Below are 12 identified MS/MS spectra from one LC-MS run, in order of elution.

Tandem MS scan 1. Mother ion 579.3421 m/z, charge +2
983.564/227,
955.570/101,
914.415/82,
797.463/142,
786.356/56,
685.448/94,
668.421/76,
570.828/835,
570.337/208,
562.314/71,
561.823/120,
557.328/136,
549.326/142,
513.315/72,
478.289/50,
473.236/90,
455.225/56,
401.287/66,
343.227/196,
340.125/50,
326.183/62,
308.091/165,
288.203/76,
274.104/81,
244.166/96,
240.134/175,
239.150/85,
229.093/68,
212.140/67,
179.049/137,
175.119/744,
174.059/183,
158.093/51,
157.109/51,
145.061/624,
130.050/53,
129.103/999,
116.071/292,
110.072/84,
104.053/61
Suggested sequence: GGTKEQRILR
P(correct): 0.90
Competing matches: none close
Precursor mass error: +1.7 ppm; Intensity explained: 45%; Bonds covered: 4 of 9; From protein: Catechol O-methyltransferase (Comt, O88587)
Ion assignments:
157.109 y1-18
158.093 y1-17
175.119 y1
288.203 y2
326.183 b4-18
343.227 y5^2+
401.287 y3
455.225 b5-18
473.236 b5
513.315 y8-18^2+
570.337 prec-18^2+
570.828 prec-17^2+
668.421 y5-17
685.448 y5
797.463 y6-17
955.570 a9
983.564 b9

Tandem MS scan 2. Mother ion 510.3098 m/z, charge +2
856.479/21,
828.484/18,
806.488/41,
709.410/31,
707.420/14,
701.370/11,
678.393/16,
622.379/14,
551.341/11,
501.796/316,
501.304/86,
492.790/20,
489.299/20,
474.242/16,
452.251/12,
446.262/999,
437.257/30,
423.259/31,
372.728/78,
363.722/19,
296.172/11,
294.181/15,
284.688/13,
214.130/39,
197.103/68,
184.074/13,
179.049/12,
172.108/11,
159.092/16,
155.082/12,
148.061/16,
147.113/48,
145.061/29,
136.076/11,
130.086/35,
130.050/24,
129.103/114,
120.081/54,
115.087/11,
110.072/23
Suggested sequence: GRVVRASFK
P(correct): 0.99
Competing matches: none close
Precursor mass error: +1.4 ppm; Intensity explained: 42%; Bonds covered: 5 of 8; From protein: Carbonic anhydrase 3 (Ca3, P16015)
Ion assignments:
120.081 immonium F
129.103 y1-18
130.086 y1-17
147.113 y1
197.103 b2-17
214.130 b2
284.688 b5^2+
294.181 y2
296.172 b3-17
363.722 b7^2+
437.257 b8^2+
452.251 y4
501.304 prec-18^2+
501.796 prec-17^2+
551.341 b5-17
622.379 b6-17
707.420 y6
709.410 b7-17
806.488 y7
856.479 b8-17

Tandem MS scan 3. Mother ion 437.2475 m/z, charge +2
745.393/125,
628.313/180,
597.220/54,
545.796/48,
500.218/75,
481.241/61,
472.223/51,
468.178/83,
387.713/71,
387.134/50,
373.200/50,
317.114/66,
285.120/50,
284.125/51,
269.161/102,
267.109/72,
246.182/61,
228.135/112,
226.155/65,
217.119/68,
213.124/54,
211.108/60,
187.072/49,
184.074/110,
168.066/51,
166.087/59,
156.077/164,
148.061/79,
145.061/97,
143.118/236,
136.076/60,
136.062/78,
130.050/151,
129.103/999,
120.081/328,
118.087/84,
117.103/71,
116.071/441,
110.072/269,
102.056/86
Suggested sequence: KPGECLKV
P(correct): 0.90
Competing matches: none close
Precursor mass error: +1.7 ppm; Intensity explained: 13%; Bonds covered: 4 of 7; From protein: Galectin-1 (Lgals1, P16045)
Ion assignments:
102.056 immonium E
118.087 y1
226.155 b2
246.182 y2
373.200 y7^2+
628.313 b6
745.393 y7

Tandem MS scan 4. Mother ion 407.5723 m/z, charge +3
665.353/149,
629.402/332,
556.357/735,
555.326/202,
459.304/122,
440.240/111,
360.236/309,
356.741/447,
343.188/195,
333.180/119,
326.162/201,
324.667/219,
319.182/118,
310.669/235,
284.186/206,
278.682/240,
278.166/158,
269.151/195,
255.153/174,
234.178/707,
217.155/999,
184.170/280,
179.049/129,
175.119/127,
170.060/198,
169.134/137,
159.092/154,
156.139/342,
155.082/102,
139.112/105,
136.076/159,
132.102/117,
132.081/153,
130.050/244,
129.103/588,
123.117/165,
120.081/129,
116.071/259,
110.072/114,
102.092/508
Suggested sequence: WRPPQPVKGR
P(correct): 0.99
Competing matches: none close
Precursor mass error: +1.0 ppm; Intensity explained: 28%; Bonds covered: 7 of 9; From protein: Carbonic anhydrase 3 (Ca3, P16015)
Ion assignments:
159.092 immonium W
175.119 y1
269.151 b4^2+
278.682 y5^2+
324.667 b5-17^2+
326.162 b2-17
333.180 b5^2+
343.188 b2
360.236 y3
440.240 b3
459.304 y4
556.357 y5
665.353 b5

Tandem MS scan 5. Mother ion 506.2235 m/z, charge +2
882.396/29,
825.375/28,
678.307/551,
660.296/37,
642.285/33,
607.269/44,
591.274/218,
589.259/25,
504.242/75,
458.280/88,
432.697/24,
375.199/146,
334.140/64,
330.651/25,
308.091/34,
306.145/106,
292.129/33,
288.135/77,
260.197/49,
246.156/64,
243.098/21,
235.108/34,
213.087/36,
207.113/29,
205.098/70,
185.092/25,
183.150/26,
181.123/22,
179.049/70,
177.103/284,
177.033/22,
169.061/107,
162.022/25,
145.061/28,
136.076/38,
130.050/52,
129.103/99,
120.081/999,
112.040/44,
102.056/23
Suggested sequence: [Acetyl]-SGFSSEERA
P(correct): 0.99
Competing matches: none close
Precursor mass error: +1.9 ppm; Intensity explained: 79%; Bonds covered: 7 of 8; From protein: Inorganic pyrophosphatase (Ppa1, Q9D819)
Ion assignments:
102.056 a1
120.081 immonium F
130.050 b1
169.061 b2-18
177.103 internal-GF-28
205.098 internal-GF
207.113 internal-FS-28
235.108 internal-FS
246.156 y2
292.129 internal-GFS
306.145 a3
330.651 y6-18^2+
334.140 b3
375.199 y3
432.697 y8-18^2+
504.242 y4
591.274 y5
660.296 y6-18
678.307 y6
825.375 y7
882.396 y8

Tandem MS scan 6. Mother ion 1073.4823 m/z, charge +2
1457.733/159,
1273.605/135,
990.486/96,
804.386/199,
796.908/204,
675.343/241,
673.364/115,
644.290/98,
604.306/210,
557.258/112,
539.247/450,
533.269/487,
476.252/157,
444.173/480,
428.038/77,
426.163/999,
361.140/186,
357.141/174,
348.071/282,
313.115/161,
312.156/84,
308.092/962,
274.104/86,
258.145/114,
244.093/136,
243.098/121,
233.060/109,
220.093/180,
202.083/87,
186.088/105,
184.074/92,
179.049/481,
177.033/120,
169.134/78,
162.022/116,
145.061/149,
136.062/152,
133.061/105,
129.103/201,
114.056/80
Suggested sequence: [Acetyl]-AENSLSDGGPADSVEAAKNASN
P(correct): 0.99
Competing matches: none close
Precursor mass error: +2.0 ppm; Intensity explained: 53%; Bonds covered: 14 of 21; From protein: Nucleosome assembly protein 1-like 4 (Nap1l4, Q78ZA7)
Ion assignments:
114.056 b1
133.061 y1
186.088 internal-NA
202.083 y2-18
220.093 y2
243.098 b2
244.093 internal-EN
274.104 y3-17
357.141 b3
426.163 b4-18
444.173 b4
533.269 y5
539.247 b5-18
557.258 b5
604.306 y6
644.290 b6
675.343 y7
804.386 y8
990.486 y10
1273.605 y13

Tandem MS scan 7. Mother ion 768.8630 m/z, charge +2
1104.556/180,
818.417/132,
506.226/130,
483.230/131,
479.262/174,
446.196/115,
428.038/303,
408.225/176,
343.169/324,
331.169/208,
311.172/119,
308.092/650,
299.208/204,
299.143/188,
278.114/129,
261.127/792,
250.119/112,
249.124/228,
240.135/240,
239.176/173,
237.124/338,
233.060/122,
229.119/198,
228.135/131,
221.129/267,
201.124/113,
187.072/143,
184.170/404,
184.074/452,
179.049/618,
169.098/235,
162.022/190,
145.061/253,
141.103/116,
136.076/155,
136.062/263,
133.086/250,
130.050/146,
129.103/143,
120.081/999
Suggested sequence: APAPAAGPGQM[Oxidation]SFTFA
P(correct): 0.90
Competing matches: none close
Precursor mass error: +2.3 ppm; Intensity explained: 25%; Bonds covered: 6 of 15; From protein: ATP synthase F(1) complex subunit delta, mitochondrial (Atp5f1d, Q9D3D9)
Ion assignments:
120.081 immonium F
141.103 a2
169.098 b2
237.124 y2
240.135 b3
311.172 internal-APAA
408.225 b5
479.262 b6
818.417 b10

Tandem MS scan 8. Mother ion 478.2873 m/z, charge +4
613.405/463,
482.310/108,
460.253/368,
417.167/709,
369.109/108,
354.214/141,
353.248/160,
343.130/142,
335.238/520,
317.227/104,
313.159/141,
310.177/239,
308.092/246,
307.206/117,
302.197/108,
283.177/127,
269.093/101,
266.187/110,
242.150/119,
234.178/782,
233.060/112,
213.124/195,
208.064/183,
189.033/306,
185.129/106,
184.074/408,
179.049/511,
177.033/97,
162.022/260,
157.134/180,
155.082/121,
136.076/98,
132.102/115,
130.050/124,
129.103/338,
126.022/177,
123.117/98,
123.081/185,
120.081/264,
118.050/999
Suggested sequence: LAM[Oxidation]KLQNLQLQPGKAKL
P(correct): 0.90
Competing matches: none close
Precursor mass error: +0.9 ppm; Intensity explained: 10%; Bonds covered: 3 of 16; From protein: Sterol carrier protein 2 (Scp2, P32020)
Ion assignments:
132.102 y1
157.134 a2
185.129 b2
307.206 y6^2+
613.405 y6

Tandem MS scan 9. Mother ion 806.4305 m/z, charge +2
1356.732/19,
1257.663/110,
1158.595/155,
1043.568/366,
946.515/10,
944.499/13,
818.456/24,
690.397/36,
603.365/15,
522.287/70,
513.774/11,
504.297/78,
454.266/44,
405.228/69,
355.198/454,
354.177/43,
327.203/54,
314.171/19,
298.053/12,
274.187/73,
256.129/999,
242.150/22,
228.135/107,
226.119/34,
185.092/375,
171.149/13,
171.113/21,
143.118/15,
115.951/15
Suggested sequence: [Acetyl]-AAAVVDPQQSVVMRV
P(correct): 0.99
Competing matches: none close
Precursor mass error: +0.9 ppm; Intensity explained: 98%; Bonds covered: 12 of 14; From protein: Perilipin-2 (Plin2, P43883)
Ion assignments:
143.118 internal-AV-28
171.113 internal-AV
185.092 b2
226.119 internal-PQ
228.135 a3
242.150 internal-AAV
256.129 b3
274.187 y2
314.171 internal-VVD
327.203 a4
354.177 internal-PQQ
355.198 b4
405.228 y3
454.266 b5
504.297 y4
513.774 y9-17^2+
522.287 y9^2+
603.365 y5
690.397 y6
818.456 y7
946.515 y8
1043.568 y9
1158.595 y10
1257.663 y11
1356.732 y12

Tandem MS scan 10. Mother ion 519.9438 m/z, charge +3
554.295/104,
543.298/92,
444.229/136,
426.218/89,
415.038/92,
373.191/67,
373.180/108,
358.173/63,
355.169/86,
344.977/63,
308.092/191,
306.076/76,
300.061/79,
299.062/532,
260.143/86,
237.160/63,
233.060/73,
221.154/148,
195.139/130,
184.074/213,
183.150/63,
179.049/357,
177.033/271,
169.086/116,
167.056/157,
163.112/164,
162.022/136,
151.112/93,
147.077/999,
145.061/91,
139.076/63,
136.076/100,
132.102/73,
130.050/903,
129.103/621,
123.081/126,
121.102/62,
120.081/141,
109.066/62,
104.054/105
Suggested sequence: [Acetyl]-AMKAVCVLKGDGPVQ
P(correct): 0.90
Competing matches: none close
Precursor mass error: +2.6 ppm; Intensity explained: 34%; Bonds covered: 4 of 14; From protein: Superoxide dismutase [Cu-Zn] (Sod1, P08228)
Ion assignments:
104.054 immonium M
130.050 y1-17
147.077 y1
358.173 internal-KGDG
373.191 b3
426.218 b4-18
444.229 b4
543.298 b5

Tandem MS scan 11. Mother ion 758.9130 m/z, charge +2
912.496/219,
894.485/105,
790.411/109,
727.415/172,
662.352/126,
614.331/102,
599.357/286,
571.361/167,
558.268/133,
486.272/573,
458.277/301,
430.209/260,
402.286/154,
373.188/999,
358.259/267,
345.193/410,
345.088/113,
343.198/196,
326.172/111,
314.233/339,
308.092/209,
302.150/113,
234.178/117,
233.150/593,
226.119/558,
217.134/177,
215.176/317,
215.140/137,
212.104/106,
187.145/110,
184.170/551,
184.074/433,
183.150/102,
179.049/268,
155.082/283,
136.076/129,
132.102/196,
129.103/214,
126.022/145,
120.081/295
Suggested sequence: PGAFILGAGAGPFQTL
P(correct): 0.99
Competing matches: none close
Precursor mass error: +1.9 ppm; Intensity explained: 60%; Bonds covered: 10 of 15
Ion assignments:
120.081 immonium F
132.102 y1
155.082 b2
215.140 y2-18
226.119 b3
233.150 y2
302.150 internal-GPF
343.198 y3-18
345.193 a4
373.188 b4
430.209 internal-GPFQ
458.277 a5
486.272 b5
571.361 a6
599.357 b6
662.352 y6
727.415 b8
790.411 y8
894.485 b11-18
912.496 b11

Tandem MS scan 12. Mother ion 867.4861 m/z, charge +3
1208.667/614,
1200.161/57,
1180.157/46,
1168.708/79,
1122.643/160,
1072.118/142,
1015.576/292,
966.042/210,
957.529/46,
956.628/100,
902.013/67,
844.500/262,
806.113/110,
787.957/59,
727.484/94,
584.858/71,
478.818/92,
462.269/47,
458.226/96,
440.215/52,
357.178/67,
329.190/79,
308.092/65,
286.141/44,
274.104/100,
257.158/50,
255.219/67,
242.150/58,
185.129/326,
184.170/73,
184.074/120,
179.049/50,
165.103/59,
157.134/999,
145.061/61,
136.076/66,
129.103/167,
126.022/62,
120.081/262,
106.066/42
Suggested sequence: AIGDTLVQDIRYSPDTKNLLVRL
P(correct): 0.99
Competing matches: none close
Precursor mass error: +1.2 ppm; Intensity explained: 78%; Bonds covered: 12 of 22; From protein: Phenazine biosynthesis-like domain-containing protein 2 (Pbld2, Q9CXN7)
Ion assignments:
136.076 immonium Y
157.134 a2
185.129 b2
242.150 b3
274.104 internal-GDT
286.141 internal-IGD
357.178 b4
440.215 b5-18
458.226 b5
478.818 y8^2+
584.858 y10^2+
727.484 y6
787.957 y13^2+
806.113 y21^3+
844.500 y14^2+
902.013 y15^2+
956.628 y8
957.529 y16-17^2+
966.042 y16^2+
1015.576 y17^2+
1072.118 y18^2+
1122.643 y19^2+
1168.708 y10
1180.157 y20^2+
1200.161 y21-17^2+
1208.667 y21^2+

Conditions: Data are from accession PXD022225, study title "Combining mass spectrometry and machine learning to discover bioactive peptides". Taxon: Mus musculus. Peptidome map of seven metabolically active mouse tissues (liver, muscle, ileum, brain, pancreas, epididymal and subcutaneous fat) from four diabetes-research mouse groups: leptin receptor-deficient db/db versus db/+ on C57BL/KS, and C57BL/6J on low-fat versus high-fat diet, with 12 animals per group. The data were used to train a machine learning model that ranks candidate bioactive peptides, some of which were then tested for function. Which protease was used? None; the peptides were measured undigested. The method of fragmentation was HCD.